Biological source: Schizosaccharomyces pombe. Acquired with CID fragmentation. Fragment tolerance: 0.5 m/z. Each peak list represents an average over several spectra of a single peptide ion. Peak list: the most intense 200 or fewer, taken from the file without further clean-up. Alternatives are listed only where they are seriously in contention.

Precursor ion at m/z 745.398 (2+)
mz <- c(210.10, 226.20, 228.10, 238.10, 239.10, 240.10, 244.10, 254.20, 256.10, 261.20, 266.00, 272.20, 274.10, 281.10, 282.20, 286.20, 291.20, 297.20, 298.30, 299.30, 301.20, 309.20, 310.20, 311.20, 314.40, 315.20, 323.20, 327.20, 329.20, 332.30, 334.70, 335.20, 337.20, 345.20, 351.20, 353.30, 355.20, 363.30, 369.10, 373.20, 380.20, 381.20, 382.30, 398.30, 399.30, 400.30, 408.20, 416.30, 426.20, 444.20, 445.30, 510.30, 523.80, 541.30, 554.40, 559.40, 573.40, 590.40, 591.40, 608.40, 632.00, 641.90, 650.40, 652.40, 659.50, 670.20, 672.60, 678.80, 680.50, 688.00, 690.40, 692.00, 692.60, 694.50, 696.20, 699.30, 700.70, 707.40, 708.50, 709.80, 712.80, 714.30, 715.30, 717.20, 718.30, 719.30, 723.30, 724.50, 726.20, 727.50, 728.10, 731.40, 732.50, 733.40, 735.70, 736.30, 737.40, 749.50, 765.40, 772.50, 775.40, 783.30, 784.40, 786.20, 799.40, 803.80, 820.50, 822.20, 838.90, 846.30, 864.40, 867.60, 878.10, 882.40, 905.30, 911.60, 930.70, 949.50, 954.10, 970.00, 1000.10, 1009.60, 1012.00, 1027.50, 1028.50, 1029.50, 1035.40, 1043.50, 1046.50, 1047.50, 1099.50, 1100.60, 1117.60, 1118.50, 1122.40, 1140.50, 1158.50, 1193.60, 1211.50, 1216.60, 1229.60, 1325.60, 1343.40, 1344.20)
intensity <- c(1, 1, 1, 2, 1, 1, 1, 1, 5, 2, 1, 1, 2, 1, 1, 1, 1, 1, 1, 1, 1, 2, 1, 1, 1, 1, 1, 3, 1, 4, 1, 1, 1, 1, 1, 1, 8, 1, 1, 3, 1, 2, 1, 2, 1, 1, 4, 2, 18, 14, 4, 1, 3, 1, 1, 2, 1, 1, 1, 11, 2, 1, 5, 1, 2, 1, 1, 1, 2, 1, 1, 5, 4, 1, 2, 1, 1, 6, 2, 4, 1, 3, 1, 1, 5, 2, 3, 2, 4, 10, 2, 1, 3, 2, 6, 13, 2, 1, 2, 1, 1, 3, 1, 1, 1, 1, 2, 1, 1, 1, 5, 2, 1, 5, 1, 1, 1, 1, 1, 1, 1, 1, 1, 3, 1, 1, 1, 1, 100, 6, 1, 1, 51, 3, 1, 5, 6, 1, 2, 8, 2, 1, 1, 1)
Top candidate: DGTVAPEIVYIANK (0.99)
PTMs: none
Formula: C67H108N16O22
Explained intensity: 66%
Backbone bonds with an ion: 7 of 13
From protein: Histidinol dehydrogenase (his2, Q9P777)
Residues the ladder does not order: D1-T3, P6-I8, Y10-I11, N13-K14
Assignments: y9 at 1046.50, y10 at 1117.60, b5-18 at 426.20, b5 at 444.20, precursor-18^2+ at 736.30, y5 at 608.40, b4-18 at 355.20, y11 at 1216.60, b11 at 1158.50, y9 M+1 at 1047.50, y6 at 707.40, b9-18 at 864.40, b9 at 882.40, b11-18 at 1140.50, b3-18 at 256.10, y3 at 332.30, y9^2+ at 523.80, y10 M+1 at 1118.50, b8 at 783.30, b4 at 373.20, b10-18 at 1027.50, b12-18 at 1211.50, b12 at 1229.60, b8-18 at 765.40, b3 at 274.10, y10^2+ at 559.40, y6 M+1 at 708.50, b8 M+1 at 784.40, b10-18 M+1 at 1028.50